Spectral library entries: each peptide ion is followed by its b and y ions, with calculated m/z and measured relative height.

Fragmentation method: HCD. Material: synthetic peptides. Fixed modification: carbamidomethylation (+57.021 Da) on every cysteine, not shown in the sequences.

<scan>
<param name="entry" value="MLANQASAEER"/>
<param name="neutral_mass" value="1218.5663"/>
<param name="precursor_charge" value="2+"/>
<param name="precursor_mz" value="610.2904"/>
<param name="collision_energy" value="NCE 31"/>
<masses>1088.533 975.449 904.412 790.369 662.310 629.308 591.273 558.270 544.770 504.241 488.228 452.710 433.204 430.212 395.688 316.169 304.162 296.140 245.132 175.119</masses>
<heights>8 100 53 34 80 1 60 5 3 14 1 4 8 9 2 20 18 1 59 11</heights>
<annotation>"y10" "y9" "y8" "y7" "y6" "b6" "y5" "b5" "y10(2+)" "y4" "y9(2+)" "y8(2+)" "y3" "b4" "y7(2+)" "b3" "y2" "y5(2+)" "b2" "y1"</annotation>
</scan>

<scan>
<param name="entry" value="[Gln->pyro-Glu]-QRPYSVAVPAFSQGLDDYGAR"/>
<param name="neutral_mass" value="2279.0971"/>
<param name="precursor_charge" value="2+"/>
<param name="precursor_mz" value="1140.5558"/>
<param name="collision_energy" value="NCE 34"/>
<masses>1814.871 1752.855 1699.844 1665.823 1566.755 1495.718 1471.733 1414.711 1396.649 1299.596 1286.653 1228.559 1199.621 1081.491 1052.552 994.459 884.462 866.400 809.379 785.394 714.357 698.828 696.295 615.289 581.268 528.257 466.241 303.178 268.140 246.156 175.119</masses>
<heights>19 1 12 2 6 5 1 2 34 2 2 2 3 4 4 2 26 5 1 10 4 3 3 3 46 2 100 5 38 2 19</heights>
<annotation>"b17" "y17" "b16" "y16" "y15" "y14" "b14" "b13" "y13" "y12" "b12" "y11" "b11" "y10" "b10" "y9" "b8" "y8" "y7" "b7" "b6" "y13(2+)" "y6" "b5" "y5" "b4" "y4" "y3" "b2" "y2" "y1"</annotation>
</scan>

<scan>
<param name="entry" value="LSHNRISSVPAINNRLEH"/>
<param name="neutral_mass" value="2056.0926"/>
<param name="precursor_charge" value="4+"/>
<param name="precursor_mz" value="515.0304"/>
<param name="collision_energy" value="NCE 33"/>
<masses>1063.564 994.543 966.512 895.474 860.466 782.390 668.347 648.677 634.682 625.336 619.666 608.326 581.820 573.980 554.305 546.301 532.286 497.775 483.759 448.241 446.237 404.725 398.203 391.699 361.209 355.193 338.182 304.667 285.119 201.123 156.077</masses>
<heights>11 5 7 17 2 22 7 14 1 2 13 3 7 14 3 4 56 8 13 21 3 5 5 13 4 10 3 9 5 6 100</heights>
<annotation>"y9" "b9" "y8" "y7" "y15(2+)" "y6" "y5" "y17(3+)" "b17(3+)" "y11(2+)" "y16(3+)" "b5" "y10(2+)" "y15(3+)" "y4" "b10(2+)" "y9(2+)" "b9(2+)" "y8(2+)" "y7(2+)" "y12(3+)" "b7(2+)" "y3" "y6(2+)" "b6(2+)" "y9(3+)" "b3" "b5(2+)" "y2" "b2" "y1"</annotation>
</scan>

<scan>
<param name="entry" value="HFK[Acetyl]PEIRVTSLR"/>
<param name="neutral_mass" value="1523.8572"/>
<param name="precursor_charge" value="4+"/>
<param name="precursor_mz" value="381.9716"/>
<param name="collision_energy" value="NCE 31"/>
<masses>575.351 535.819 487.293 476.283 475.764 455.240 422.772 414.251 375.235 366.230 357.549 288.203 285.135 228.124 175.119</masses>
<heights>16 74 50 12 9 47 100 3 17 12 8 7 76 3 41</heights>
<annotation>"y5" "y9(2+)" "y8(2+)" "y4" "b7(2+)" "b3" "y7(2+)" "y10(3+)" "y3" "y6(2+)" "y9(3+)" "y2" "b2" "b3(2+)" "y1"</annotation>
</scan>

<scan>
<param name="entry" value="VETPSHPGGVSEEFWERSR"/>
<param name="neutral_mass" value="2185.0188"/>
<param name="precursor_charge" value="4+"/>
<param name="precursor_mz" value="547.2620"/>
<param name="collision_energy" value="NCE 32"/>
<masses>928.937 880.411 836.895 768.365 719.839 696.324 691.328 653.310 619.627 613.283 587.276 558.266 547.295 512.579 505.246 440.725 330.166 294.152 262.151 229.118 209.630 175.119</masses>
<heights>6 10 5 100 14 2 7 25 22 4 6 8 7 12 3 4 2 1 1 21 3 1</heights>
<annotation>"y16(2+)" "y15(2+)" "y14(2+)" "y13(2+)" "y12(2+)" "y18(3+)" "y11(2+)" "y17(3+)" "y16(3+)" "y9(2+)" "y15(3+)" "y14(3+)" "y4" "y13(3+)" "y7(2+)" "y6(2+)" "b3" "y6(3+)" "y2" "b2" "y3(2+)" "y1"</annotation>
</scan>

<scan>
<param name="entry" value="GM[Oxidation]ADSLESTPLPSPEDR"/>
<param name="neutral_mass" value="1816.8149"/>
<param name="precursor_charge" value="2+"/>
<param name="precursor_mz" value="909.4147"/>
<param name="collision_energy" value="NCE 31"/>
<masses>1613.765 1542.728 1427.701 1340.669 1227.585 1098.543 1011.511 910.463 908.367 813.410 807.319 720.287 700.326 603.273 591.244 516.241 478.160 391.128 290.146 276.101 205.064 175.119</masses>
<heights>4 4 8 9 28 37 18 100 2 5 1 5 76 7 6 24 5 10 8 6 17 14</heights>
<annotation>"y15" "y14" "y13" "y12" "y11" "y10" "y9" "y8" "b9" "y7" "b8" "b7" "y6" "y5" "b6" "y4" "b5" "b4" "y2" "b3" "b2" "y1"</annotation>
</scan>

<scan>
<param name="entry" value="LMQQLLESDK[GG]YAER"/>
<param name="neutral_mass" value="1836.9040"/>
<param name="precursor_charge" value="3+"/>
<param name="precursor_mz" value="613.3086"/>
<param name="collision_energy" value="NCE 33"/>
<masses>1465.728 1337.670 1224.585 1111.501 982.459 895.427 862.917 856.460 797.397 780.400 733.368 732.364 727.417 669.338 614.333 612.796 556.254 538.262 501.249 491.733 448.217 390.704 375.199 373.190 304.162 245.132 175.119</masses>
<heights>6 32 58 93 100 32 2 2 4 56 3 9 4 8 17 16 11 83 26 20 5 11 51 13 20 25 28</heights>
<annotation>"y11" "y10" "y9" "y8" "y7" "y6" "y13(2+)" "b7" "y12(2+)" "y5" "y11(2+)" "b11(2+)" "b6" "y10(2+)" "b5" "y9(2+)" "y8(2+)" "y4" "b4" "y7(2+)" "y6(2+)" "y5(2+)" "y3" "b3" "y2" "b2" "y1"</annotation>
</scan>

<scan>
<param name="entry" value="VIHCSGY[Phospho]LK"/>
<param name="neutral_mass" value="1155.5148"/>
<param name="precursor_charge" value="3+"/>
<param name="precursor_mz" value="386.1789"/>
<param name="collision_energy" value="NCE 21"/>
<masses>897.332 807.311 654.303 647.280 560.248 529.230 503.227 472.688 404.159 350.219 260.197 213.160 147.113</masses>
<heights>1 11 1 6 8 100 4 51 4 3 3 3 2</heights>
<annotation>"b7" "y6" "b6" "y5" "y4" "y8(2+)" "y3" "y7(2+)" "y6(2+)" "b3" "y2" "b2" "y1"</annotation>
</scan>

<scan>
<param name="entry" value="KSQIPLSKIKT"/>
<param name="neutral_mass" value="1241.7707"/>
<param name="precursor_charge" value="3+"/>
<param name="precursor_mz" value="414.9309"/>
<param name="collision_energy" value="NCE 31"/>
<masses>899.592 882.541 786.508 689.456 576.372 554.330 489.340 457.277 393.758 361.245 344.193 288.689 248.160 216.134 120.066</masses>
<heights>7 6 61 24 56 19 7 100 24 13 44 7 46 65 37</heights>
<annotation>"y8" "b8" "y7" "y6" "y5" "b5" "y4" "b4" "y7(2+)" "y3" "b3" "y5(2+)" "y2" "b2" "y1"</annotation>
</scan>

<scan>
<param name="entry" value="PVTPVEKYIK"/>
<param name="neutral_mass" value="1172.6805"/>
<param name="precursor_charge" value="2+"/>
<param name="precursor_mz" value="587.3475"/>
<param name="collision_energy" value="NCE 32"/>
<masses>1076.635 1027.582 977.567 914.498 876.519 779.466 751.435 680.398 623.340 551.355 538.821 489.287 457.753 438.763 423.260 390.237 298.176 260.197 197.128 147.113</masses>
<heights>13 4 69 5 98 8 3 11 2 13 2 37 2 29 8 2 66 7 100 18</heights>
<annotation>"y9" "b9" "y8" "b8" "y7" "y6" "b7" "y5" "b6" "y4" "y9(2+)" "y8(2+)" "b8(2+)" "y7(2+)" "y3" "y6(2+)" "b3" "y2" "b2" "y1"</annotation>
</scan>

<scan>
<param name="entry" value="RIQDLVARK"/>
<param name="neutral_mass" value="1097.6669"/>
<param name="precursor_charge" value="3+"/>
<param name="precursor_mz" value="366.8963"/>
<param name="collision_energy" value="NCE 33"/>
<masses>701.430 626.362 586.404 513.278 473.319 398.251 374.251 303.214 270.192 237.163 199.629 147.113</masses>
<heights>4 11 6 100 49 15 48 2 24 3 3 6</heights>
<annotation>"y6" "b5" "y5" "b4" "y4" "b3" "y3" "y2" "b2" "y4(2+)" "b3(2+)" "y1"</annotation>
</scan>

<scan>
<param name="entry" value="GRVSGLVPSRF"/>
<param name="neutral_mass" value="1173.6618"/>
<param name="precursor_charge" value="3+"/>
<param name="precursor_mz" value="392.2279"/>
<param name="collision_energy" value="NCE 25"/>
<masses>669.404 605.341 570.336 506.272 457.252 409.219 285.672 253.640</masses>
<heights>11 2 83 100 7 8 2 30</heights>
<annotation>"b7" "y5" "b6" "y4" "b5" "y3" "b6(2+)" "y4(2+)"</annotation>
</scan>

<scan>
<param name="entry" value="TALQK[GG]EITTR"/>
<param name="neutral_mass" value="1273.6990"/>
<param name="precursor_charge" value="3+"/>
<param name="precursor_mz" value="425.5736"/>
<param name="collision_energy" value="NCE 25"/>
<masses>989.537 861.479 785.415 656.373 619.341 587.333 551.814 495.272 490.298 431.243 414.235 393.211 377.214 328.690 286.176 276.167 245.653 189.111 175.119 173.092</masses>
<heights>4 23 18 3 42 15 72 16 60 27 9 5 100 3 10 12 4 2 10 46</heights>
<annotation>"y7" "y6" "b6" "b5" "y5" "y9(2+)" "y8(2+)" "y7(2+)" "y4" "y6(2+)" "b4" "b6(2+)" "y3" "b5(2+)" "b3" "y2" "y4(2+)" "y3(2+)" "y1" "b2"</annotation>
</scan>

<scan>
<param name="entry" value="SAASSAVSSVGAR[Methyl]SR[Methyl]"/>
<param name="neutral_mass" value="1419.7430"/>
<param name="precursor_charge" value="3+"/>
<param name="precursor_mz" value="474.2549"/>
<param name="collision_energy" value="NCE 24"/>
<masses>667.363 631.844 596.326 552.810 509.294 473.775 424.241 317.146 230.114 159.076</masses>
<heights>4 100 68 35 19 18 9 3 8 25</heights>
<annotation>"y14(2+)" "y13(2+)" "y12(2+)" "y11(2+)" "y10(2+)" "y9(2+)" "y8(2+)" "b4" "b3" "b2"</annotation>
</scan>